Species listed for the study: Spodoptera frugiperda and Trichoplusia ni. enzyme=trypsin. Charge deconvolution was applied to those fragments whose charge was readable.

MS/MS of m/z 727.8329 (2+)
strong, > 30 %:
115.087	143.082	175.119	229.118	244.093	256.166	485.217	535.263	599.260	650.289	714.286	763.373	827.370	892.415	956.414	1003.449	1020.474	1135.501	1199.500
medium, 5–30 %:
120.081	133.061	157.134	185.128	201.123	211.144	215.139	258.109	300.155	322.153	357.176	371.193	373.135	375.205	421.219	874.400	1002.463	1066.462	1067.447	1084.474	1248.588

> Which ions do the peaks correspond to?
y9-CH4SO at 1135.50, y6-CH4SO at 763.37, y7-CH4SO at 892.42, b2 at 143.08, y4-CH4SO at 535.26, y5-CH4SO at 650.29, y6 at 827.37, y5 at 714.29, y8-CH4SO at 1020.47, a2 at 115.09, y4 at 599.26, y7 at 956.41, y1 at 175.12, int. DQ at 244.09, int. LD at 229.12, y9 at 1199.50, b3 at 256.17, y3 at 485.22, b4 at 371.19, y8-NH3 at 1067.45, y8 at 1084.47, int. QE at 258.11, int. AL-CO at 157.13, y8-H2O at 1066.46, int. ALD at 300.16, int. DQE at 373.14, int. LDQ at 357.18, y10-CH4SO at 1248.59, int. AL at 185.13, y2 at 322.15, int. LD-CO at 201.12, y3-CH4SO at 421.22

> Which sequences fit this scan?
AALDQELDNYM[+15.9949]R, probability 99%

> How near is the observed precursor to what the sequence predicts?
Taking 727.8326 as the calculated m/z, the error equals +0.3 ppm.